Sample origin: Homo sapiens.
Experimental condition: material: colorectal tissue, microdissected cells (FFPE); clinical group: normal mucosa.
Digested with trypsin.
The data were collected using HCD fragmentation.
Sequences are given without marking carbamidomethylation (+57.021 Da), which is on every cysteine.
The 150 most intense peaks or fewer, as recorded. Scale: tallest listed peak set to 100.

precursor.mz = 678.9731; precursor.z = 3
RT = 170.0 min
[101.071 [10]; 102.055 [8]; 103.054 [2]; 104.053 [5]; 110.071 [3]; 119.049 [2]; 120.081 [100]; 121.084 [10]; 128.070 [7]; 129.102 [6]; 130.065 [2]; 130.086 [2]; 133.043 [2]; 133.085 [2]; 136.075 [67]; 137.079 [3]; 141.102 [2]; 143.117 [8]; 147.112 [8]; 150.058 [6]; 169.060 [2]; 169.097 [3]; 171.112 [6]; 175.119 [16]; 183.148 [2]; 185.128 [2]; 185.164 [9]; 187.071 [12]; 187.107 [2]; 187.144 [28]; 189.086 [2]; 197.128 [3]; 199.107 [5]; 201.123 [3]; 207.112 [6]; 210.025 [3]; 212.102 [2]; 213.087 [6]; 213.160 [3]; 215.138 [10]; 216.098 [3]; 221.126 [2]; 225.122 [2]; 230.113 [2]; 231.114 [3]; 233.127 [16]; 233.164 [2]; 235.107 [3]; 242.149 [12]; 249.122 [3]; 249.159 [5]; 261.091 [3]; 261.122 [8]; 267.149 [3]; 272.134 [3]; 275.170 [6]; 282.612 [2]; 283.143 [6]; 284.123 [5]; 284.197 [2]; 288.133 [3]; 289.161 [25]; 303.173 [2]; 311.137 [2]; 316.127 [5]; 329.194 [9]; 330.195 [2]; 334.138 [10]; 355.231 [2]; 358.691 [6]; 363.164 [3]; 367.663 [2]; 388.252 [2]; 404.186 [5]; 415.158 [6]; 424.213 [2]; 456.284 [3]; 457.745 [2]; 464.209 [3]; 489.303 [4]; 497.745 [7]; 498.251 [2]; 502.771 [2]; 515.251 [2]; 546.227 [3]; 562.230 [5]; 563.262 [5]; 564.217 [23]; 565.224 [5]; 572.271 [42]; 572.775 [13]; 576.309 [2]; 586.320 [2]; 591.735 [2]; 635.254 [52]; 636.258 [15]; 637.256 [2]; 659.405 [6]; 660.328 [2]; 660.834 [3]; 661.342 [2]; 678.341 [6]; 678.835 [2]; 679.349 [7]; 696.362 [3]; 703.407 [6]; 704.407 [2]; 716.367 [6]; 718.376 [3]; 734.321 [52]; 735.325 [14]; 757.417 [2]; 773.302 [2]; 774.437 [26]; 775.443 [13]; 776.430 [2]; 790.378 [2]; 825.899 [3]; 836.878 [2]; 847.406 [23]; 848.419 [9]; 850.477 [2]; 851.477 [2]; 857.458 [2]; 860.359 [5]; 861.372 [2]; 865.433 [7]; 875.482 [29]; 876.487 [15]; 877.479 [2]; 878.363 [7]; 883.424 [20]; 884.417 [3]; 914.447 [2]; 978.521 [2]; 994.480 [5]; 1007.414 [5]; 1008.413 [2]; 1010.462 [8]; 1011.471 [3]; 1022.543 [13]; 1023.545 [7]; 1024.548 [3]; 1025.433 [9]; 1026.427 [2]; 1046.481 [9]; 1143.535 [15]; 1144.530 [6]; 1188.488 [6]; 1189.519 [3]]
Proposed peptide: YAQTPAN[Deamidated]MFYIVACDNR
How sure: very strong, 99%
Modified residues: deamidation on N7
Molecular formula: C89H131N23O28S2
Bonds covered: 12 of 16
Organism: Homo sapiens
Identified fragments:
y1 +R 175.119
y2 +N 289.161
y3 +D 404.186
y4 +C 564.217
y4 2+ 282.612
y5 +A 635.254
y6 +V 734.321
y6 2+ 367.663
y7 +I 847.406
y8 +Y 1010.462
y14 2+ 836.878
b2 +YA 235.107
b3 +Q 363.164
b4 +T 464.209
b8 878.363
b9 +F 1025.433
b10 +Y 1188.488
y2-NH3 272.134
b8-H2O 860.359
b9-H2O 1007.414
a2 207.112
int PA-CO 141.102
int VA-CO 143.117
int PA 169.097
int VA 171.112
int IV-CO 185.164
int AN[Deamidated] 187.071
int TP 199.107
int QT-H2O 212.102
int IV 213.160
int QT 230.113
int FY-CO 283.143
int PAN[Deamidated] 284.123
int IVA 284.197
int FY 311.137
int PAN[Deamidated]MF 562.230
imm Q 101.071
imm M 104.053
imm F 120.081
imm C(cam) 133.043
imm Y 136.075
imm F isotope 121.084
imm Y isotope 137.079
y4 isotope 565.224
y5 isotope 636.258
y5 2nd isotope 637.256
y6 isotope 735.325
b9-H2O isotope 1008.413
y8 isotope 1011.471
b9 isotope 1026.427